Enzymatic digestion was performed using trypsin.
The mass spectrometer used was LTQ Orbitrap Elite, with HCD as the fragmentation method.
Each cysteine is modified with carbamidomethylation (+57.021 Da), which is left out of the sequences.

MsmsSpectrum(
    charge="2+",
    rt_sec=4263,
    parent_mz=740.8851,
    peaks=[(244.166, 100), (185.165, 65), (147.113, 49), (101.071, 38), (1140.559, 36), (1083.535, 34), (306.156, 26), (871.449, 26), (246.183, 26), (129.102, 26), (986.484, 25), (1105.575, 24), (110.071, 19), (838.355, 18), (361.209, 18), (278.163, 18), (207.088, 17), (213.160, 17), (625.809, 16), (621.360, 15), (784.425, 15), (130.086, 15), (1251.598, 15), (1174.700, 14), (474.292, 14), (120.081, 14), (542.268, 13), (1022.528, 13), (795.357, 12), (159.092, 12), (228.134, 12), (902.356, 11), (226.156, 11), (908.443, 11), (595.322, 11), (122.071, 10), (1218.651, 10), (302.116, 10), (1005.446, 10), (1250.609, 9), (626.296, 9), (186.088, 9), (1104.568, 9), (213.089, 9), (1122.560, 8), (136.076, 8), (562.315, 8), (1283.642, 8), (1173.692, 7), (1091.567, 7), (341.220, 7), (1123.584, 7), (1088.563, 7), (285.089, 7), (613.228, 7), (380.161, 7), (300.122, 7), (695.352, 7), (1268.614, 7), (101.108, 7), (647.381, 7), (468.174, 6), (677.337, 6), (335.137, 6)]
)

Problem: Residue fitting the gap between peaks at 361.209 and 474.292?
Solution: The gap is 113.083, which matches leucine or isoleucine (L/I), residue mass 113.084.

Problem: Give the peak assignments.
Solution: {"y1 +K": 147.113, "y2 +V": 246.183, "y3 +D": 361.209, "y4 +L": 474.292, "y5 +F": 621.360, "y6 +Y": 784.425, "y7 +S": 871.449, "y8 +N(+0.98)": 986.484, "y9 +P": 1083.535, "y9 2+": 542.268, "y10 +G": 1140.559, "y11 +Q": 1268.614, "b2 +LV": 213.160, "b3 +Q": 341.220, "y1-H2O": 129.102, "y1-NH3": 130.086, "y11-H2O": 1250.609, "y11-NH3": 1251.598, "y11-H2O 2+": 625.809, "y11-NH3 2+": 626.296, "a2": 185.165, "int QG": 186.088, "int VQ": 228.134, "int PN(+0.98)S": 300.122, "Q immonium": 101.071, "K immonium": 101.108, "F immonium": 120.081, "Y immonium": 136.076}

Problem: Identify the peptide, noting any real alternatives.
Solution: LVQGPN(+0.98)SYFLDVK (99%)

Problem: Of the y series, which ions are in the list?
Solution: y1, y2, y3, y4, y5, y6, y7, y8, y9, y10 and y11.

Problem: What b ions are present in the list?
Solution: b2 and b3.

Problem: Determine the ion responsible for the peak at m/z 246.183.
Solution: Identity of m/z 246.183: y2 - the last 2 residues (VK), charge 1+.